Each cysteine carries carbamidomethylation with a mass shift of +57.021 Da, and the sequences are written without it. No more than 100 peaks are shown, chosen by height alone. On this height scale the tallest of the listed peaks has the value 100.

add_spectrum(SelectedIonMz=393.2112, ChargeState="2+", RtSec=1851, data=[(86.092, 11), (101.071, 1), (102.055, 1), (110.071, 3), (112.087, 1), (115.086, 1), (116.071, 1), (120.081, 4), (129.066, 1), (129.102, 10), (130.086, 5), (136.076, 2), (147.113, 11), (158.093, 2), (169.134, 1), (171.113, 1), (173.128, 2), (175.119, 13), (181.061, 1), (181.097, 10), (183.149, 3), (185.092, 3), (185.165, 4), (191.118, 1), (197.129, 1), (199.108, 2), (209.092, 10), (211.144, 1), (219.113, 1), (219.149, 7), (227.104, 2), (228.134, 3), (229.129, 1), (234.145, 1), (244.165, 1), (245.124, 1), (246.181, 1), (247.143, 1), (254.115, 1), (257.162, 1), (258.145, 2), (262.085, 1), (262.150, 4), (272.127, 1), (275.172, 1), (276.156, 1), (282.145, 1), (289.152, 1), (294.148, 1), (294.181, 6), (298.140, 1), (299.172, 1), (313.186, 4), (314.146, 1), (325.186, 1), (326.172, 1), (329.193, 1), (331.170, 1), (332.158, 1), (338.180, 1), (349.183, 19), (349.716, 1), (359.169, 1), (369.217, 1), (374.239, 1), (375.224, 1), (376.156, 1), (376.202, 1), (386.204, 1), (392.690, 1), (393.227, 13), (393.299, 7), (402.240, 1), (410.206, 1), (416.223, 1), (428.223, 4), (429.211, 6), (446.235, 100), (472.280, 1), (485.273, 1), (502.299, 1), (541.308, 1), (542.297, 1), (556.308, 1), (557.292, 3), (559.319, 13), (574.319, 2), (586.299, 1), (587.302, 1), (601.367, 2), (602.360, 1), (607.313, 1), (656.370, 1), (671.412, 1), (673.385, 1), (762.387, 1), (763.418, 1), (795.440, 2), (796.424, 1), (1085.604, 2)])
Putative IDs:
* EPLPSSR, confident, 99%
Modified residues: none; Elemental formula: C33H56N10O12; Calculated monoisotopic mass: 784.4079 Da; Mass error: -0.1 ppm; Cleavages seen: 6 of 6; Neutral mass: 784.408 Da
Annotation: 102.055 a1, 112.087 immonium R-NH3, 158.093 y1-NH3, 175.119 y1, 183.149 PL-CO internal, 185.092 PS internal, 199.108 a2, 209.092 b2-H2O, 211.144 PL internal, 227.104 b2, 245.124 y2-NH3, 262.150 y2, 331.170 y3-H2O, 332.158 y3-NH3, 349.183 y3, 428.223 y4-H2O, 429.211 y4-NH3, 446.235 y4, 541.308 y5-H2O, 542.297 y5-NH3, 559.319 y5, 656.370 y6

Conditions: Sample conditions: organism: Lepyronia quadrangularis; material: spermatostyles (pooled from several males); extract: SDS-PAGE gel slice, in-gel tryptic digest; fraction: gel slice 3. Protein digestion was performed with trypsin. Mass spectrometer used: Orbitrap Fusion Lumos.